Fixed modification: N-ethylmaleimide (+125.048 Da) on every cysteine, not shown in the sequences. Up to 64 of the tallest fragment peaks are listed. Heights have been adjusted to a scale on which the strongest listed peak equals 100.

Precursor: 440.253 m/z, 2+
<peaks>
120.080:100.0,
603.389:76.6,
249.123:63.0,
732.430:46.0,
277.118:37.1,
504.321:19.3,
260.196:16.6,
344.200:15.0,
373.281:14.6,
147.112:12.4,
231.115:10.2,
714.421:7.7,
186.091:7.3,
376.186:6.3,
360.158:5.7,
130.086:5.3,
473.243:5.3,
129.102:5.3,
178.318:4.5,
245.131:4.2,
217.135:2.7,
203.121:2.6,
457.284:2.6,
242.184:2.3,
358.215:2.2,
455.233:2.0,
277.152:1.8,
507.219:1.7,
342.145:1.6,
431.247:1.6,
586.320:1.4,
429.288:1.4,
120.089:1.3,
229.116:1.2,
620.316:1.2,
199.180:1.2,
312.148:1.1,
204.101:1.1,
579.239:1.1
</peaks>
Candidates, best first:
* FEVMLLK 0.99
Mods: none
Chemical formula: C42H70N8O10S
Monoisotopic mass: 878.4936 Da
Share of listed intensity explained: 95%
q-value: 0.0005
Order not shown by the fragments: none
Marked peaks:
147.112  y1
260.196  y2
373.281  y3
504.321  y4
603.389  y5
732.430  y6
277.118  b2
376.186  b3
620.316  b5
129.102  y1-H2O
130.086  y1-NH3
242.184  y2-H2O
714.421  y6-H2O
249.123  a2
431.247  parent-H2O 2+
203.121  int(VM-CO)
217.135  int(ML-CO)
229.116  int(EV)
231.115  int(VM)
245.131  int(ML)
342.145  int(EVM-H2O)
344.200  int(VML)
358.215  int(MLL)
360.158  int(EVM)
457.284  int(VMLL)
473.243  int(EVML)
120.080  immonium F

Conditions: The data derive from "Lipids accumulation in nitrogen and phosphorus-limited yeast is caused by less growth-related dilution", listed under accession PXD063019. Organisms in this study: Yarrowia lipolytica and Rhodotorula toruloides. Recorded for this sample: strain: IFO0880; material: cells; method: label-free data-dependent acquisition, Orbitrap Fusion Lumos. Digestion was done with trypsin. MS/MS fragmentation: HCD.